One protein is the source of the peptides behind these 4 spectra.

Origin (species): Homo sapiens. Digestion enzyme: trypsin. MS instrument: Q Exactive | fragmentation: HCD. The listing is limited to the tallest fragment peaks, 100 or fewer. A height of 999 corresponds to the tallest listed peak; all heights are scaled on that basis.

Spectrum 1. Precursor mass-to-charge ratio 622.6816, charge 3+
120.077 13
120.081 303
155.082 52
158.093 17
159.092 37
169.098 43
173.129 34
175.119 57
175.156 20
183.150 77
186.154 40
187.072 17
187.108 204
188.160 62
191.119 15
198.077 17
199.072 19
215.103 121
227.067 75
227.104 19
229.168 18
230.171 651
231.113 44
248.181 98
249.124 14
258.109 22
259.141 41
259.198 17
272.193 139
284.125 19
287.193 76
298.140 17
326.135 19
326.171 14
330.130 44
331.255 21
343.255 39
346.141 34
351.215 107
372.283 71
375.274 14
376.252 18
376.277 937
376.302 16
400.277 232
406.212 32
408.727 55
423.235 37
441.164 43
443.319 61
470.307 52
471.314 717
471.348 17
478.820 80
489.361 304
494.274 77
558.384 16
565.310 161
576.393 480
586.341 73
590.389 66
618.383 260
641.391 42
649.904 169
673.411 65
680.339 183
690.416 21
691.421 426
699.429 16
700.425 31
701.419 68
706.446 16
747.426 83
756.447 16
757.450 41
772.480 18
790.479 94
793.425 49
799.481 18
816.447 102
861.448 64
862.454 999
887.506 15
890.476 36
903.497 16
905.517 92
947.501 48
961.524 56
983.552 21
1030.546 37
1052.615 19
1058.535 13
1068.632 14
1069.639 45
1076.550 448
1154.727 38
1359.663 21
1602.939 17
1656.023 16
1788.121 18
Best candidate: [TMT6plex]-GLAFT[Formyl]DVDVDSIK[TMT6plex]
Conf.: probable, 90%
Not ruled out: n/a
Ions assigned: 376.277 y_1, 489.361 y_2, 576.393 y_3, 691.421 y_4, 905.517 y_6, 287.193 b_1, 400.277 b_2, 471.314 b_3, 618.383 b_4, 747.426 b_5, 862.454 b_6, 961.524 b_7, 1076.550 b_8, 471.348 y_2-H2O, 558.384 y_3-H2O, 673.411 y_4-H2O, 772.480 y_5-H2O, 887.506 y_6-H2O, 1058.535 b_8-H2O, 1359.663 b_11-H2O, 259.198 a_1, 372.283 a_2, 443.319 a_3, 590.389 a_4, 187.108 int. DV-CO, 215.103 int. DV, 330.130 int. DVD, 120.081 imm(F), 230.171 whole tag

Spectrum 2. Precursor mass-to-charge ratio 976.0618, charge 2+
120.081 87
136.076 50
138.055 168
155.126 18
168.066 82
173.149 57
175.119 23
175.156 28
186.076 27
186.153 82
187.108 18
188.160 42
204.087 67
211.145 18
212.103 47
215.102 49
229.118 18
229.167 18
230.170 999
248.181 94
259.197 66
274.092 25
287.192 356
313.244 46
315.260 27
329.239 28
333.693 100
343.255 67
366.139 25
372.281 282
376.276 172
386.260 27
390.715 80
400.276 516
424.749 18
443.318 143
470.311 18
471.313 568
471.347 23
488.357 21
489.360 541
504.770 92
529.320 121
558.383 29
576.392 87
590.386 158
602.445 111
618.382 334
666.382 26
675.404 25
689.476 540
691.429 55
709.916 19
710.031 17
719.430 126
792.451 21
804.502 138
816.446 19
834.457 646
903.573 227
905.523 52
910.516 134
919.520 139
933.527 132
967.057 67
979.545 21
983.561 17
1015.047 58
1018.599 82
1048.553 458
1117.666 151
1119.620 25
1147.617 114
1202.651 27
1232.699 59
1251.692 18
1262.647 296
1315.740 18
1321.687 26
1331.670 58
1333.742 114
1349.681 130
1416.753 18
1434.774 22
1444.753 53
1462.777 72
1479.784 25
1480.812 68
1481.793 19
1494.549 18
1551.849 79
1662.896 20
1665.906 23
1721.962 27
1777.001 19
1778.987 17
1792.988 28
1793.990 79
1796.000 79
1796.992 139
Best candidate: [TMT6plex]-GLAFTDVDVDSIK[TMT6plex]I
Conf.: secure, 99%
Not ruled out: n/a
Ions assigned: 489.360 y_2, 602.445 y_3, 689.476 y_4, 804.502 y_5, 903.573 y_6, 1018.599 y_7, 1117.666 y_8, 1232.699 y_9, 1333.742 y_10, 1480.812 y_11, 1551.849 y_12, 287.192 b_1, 400.276 b_2, 471.313 b_3, 618.382 b_4, 719.430 b_5, 834.457 b_6, 933.527 b_7, 1048.553 b_8, 1147.617 b_9, 1262.647 b_10, 1349.681 b_11, 1462.777 b_12, 910.516 b_13++, 471.347 y_2-H2O, 1315.740 y_10-H2O, 816.446 b_6-H2O, 1331.670 b_11-H2O, 1444.753 b_12-H2O, 259.197 a_1, 372.281 a_2, 443.318 a_3, 590.386 a_4, 1119.620 a_9, 1321.687 a_11, 1434.774 a_12, 967.057 prec-H2O++, 187.108 int. DV-CO, 215.102 int. DV, 558.383 int. SIK[TMT6plex], 120.081 imm(F), 230.170 whole tag

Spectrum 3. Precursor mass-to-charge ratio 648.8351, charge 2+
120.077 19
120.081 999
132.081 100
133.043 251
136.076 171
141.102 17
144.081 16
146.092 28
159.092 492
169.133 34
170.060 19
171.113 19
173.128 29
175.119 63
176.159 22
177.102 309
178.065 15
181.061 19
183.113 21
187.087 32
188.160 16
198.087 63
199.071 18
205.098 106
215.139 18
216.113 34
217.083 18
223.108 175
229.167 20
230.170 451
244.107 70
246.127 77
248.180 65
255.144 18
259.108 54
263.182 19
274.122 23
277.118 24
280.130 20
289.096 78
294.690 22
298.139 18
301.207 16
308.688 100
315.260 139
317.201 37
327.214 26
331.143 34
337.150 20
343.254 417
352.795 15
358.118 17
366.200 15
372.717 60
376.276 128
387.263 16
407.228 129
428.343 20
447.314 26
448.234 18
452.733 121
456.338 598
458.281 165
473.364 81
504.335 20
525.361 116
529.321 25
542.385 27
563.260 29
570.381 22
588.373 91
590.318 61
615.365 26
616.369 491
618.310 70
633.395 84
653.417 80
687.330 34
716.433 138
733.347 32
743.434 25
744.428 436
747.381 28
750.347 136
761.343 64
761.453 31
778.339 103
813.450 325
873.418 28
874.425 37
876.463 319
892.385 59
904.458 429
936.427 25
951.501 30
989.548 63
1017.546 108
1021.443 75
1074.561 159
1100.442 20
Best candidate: [TMT6plex]-LLC[Carbamidomethyl]QC[Carbamidomethyl]LGFG
Conf.: secure, 99%
Not ruled out: n/a
Ions assigned: 223.108 y_2, 280.130 y_3, 343.254 b_1, 456.338 b_2, 616.369 b_3, 744.428 b_4, 904.458 b_5, 1017.546 b_6, 1074.561 b_7, 205.098 y_2-H2O, 315.260 a_1, 428.343 a_2, 588.373 a_3, 716.433 a_4, 876.463 a_5, 989.548 a_6, 171.113 int. LG, 246.127 int. LC[Carbamidomethyl]-CO, 274.122 int. LC[Carbamidomethyl], 289.096 int. C[Carbamidomethyl]Q, 331.143 int. C[Carbamidomethyl]LG, 120.081 imm(F), 133.043 imm(C(cam)), 230.170 whole tag

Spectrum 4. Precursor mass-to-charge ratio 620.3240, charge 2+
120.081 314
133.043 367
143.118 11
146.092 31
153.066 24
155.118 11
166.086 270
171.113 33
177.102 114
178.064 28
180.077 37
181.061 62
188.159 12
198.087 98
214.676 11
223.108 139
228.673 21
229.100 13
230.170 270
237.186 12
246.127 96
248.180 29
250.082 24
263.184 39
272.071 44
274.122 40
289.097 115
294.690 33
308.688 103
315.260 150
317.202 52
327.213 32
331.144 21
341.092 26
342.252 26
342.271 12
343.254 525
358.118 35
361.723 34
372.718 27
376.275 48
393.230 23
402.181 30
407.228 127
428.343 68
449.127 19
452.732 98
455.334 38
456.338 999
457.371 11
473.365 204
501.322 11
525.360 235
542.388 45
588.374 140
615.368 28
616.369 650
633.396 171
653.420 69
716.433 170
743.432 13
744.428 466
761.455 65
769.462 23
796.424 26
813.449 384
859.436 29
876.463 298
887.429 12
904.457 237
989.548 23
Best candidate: [TMT6plex]-LLC[Carbamidomethyl]QC[Carbamidomethyl]LGF
Conf.: secure, 99%
Not ruled out: n/a
Ions assigned: 166.086 y_1, 223.108 y_2, 343.254 b_1, 456.338 b_2, 616.369 b_3, 744.428 b_4, 904.457 b_5, 887.429 b_5-NH3, 315.260 a_1, 428.343 a_2, 588.374 a_3, 716.433 a_4, 876.463 a_5, 143.118 int. LG-CO, 171.113 int. LG, 246.127 int. LC[Carbamidomethyl]-CO, 274.122 int. LC[Carbamidomethyl], 289.097 int. C[Carbamidomethyl]Q, 331.144 int. C[Carbamidomethyl]LG, 402.181 int. LC[Carbamidomethyl]Q, 449.127 int. C[Carbamidomethyl]QC[Carbamidomethyl], 120.081 imm(F), 133.043 imm(C(cam)), 230.170 whole tag

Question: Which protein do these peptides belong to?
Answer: Fibronectin (FN1, P02751).